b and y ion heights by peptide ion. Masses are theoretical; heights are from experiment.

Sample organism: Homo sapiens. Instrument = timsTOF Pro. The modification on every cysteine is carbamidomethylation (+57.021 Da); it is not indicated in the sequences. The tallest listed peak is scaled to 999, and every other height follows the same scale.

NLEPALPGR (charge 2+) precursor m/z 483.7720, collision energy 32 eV
228.1343 808 b2
329.1932 578 y3
357.1768 296 b3
442.2773 336 y4
513.3143 442 y5
610.3671 999 y6
739.4097 271 y7

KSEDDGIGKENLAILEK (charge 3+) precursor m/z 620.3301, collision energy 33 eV
389.2395 437 y3
573.3607 370 y5
679.3333 370 b13²⁺
686.4447 584 y6
745.3363 540 b7
802.3577 999 b8
865.9440 925 y16²⁺
929.5302 503 y8
1114.6466 548 y10

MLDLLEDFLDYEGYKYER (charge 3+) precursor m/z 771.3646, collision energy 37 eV
360.1588 999 b3
467.2249 654 y3
473.2428 177 b4
554.2589 309 y8²⁺
595.3198 309 y4
611.7724 527 y9²⁺
668.3144 599 y10²⁺
715.3695 411 b6
741.8486 218 y11²⁺
758.3832 203 y5
799.3621 299 y12²⁺
815.4046 299 y6
863.8834 309 y13²⁺
920.4254 406 y14²⁺
944.4472 289 y7
976.9675 340 y15²⁺
977.4648 624 b8
1034.4810 827 y16²⁺
1107.5105 325 y8
1222.5375 46 y9

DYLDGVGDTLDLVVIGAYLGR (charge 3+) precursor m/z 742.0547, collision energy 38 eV
279.0975 505 b2
579.3250 244 y5
636.3464 999 y6
749.4305 354 y7
848.4988 186 y8
947.5673 505 y9
1277.5896 308 b12

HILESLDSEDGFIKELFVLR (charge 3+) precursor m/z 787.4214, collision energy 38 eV
251.1503 546 b2
288.2030 999 y2
364.2343 538 b3
452.7844 661 y7²⁺
493.2769 446 b4
534.3398 553 y4
570.2644 300 b10²⁺
580.3090 161 b5
598.7751 730 b11²⁺
693.3930 669 b6
733.4061 230 y12²⁺
776.4665 161 y6
808.4199 492 b7
895.4520 423 b8
904.5615 346 y7
934.4937 438 y16²⁺
999.0150 215 y17²⁺
1024.4945 138 b9
1055.5570 507 y18²⁺
1112.0990 300 y19²⁺
1139.5215 607 b10
1221.7354 69 y10

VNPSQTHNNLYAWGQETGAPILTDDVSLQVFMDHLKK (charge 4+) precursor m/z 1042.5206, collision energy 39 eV
634.8046 999 b11²⁺
670.3231 524 b12²⁺
771.4182 278 y6
920.4241 376 b16²⁺
992.4544 185 b9
1034.9772 542 b19²⁺
1050.0640 746 y18²⁺
1105.5385 191 b10
1114.0931 586 y20²⁺
1140.0457 765 b21²⁺
1164.6171 117 y21²⁺
1293.1676 456 y23²⁺
1321.6783 290 y24²⁺
1339.6389 469 b12
1525.7183 351 b13

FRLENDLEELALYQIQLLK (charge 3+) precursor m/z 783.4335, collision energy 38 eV
260.1969 159 y2
304.1768 273 b2
373.2809 484 y3
388.1903 668 b6²⁺
444.7323 297 b7²⁺
453.2764 336 y7²⁺
501.3395 449 y4
509.2536 425 b8²⁺
509.8184 204 y8²⁺
546.3035 216 b4
573.7749 761 b9²⁺
601.8790 168 y10²⁺
614.4236 549 y5
630.3170 529 b10²⁺
660.3464 141 b5
665.8355 672 b11²⁺
666.4003 223 y11²⁺
722.3776 357 b12²⁺
742.4822 719 y6
775.3734 670 b6
803.9092 64 b13²⁺
867.9385 159 b14²⁺
888.4574 447 b7
905.5455 999 y7
924.4805 68 b15²⁺
966.5198 16 y16²⁺
988.5098 123 b16²⁺
1017.5000 536 b8
1018.6295 382 y8
1045.0519 113 b17²⁺
1089.6666 350 y9
1101.5939 164 b18²⁺
1146.5426 719 b9
1202.7507 88 y10
1259.6266 429 b10
1330.6637 123 b11
1331.7933 57 y11
1443.7478 71 b12
1460.8359 97 y12

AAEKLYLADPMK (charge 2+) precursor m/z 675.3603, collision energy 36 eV
375.2061 746 y3
490.2330 602 y4
513.3031 686 b5
561.2701 229 y5
674.3542 433 y6
676.3665 867 b6
789.4505 999 b7
837.4175 722 y7
950.5016 530 y8
975.5146 759 b9
1078.5966 903 y9

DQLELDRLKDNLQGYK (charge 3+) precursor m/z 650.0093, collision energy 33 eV
244.0928 999 b2
486.2195 524 b4
556.3090 72 b9²⁺
617.8488 637 y10²⁺
675.3622 806 y11²⁺
722.3832 548 y6
796.4255 701 y13²⁺
837.4101 564 y7
852.9676 701 y14²⁺
901.4576 72 b15²⁺
965.5051 387 y8
1078.5891 500 y9
1226.6376 72 b10

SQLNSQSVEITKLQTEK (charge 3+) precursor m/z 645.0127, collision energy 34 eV
505.2617 556 y4
638.3614 556 y11²⁺
745.9067 976 y13²⁺
746.4407 136 y6
847.4883 125 y7
859.4702 999 y15²⁺
960.5724 534 y8
1089.6150 693 y9
1275.7155 681 y11

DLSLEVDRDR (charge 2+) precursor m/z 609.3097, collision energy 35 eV
290.1459 814 y2
429.2344 999 b4
446.2470 546 y3
558.2770 834 b5
561.2739 762 y4
772.3723 814 b7
928.4734 711 b8
1043.5004 844 b9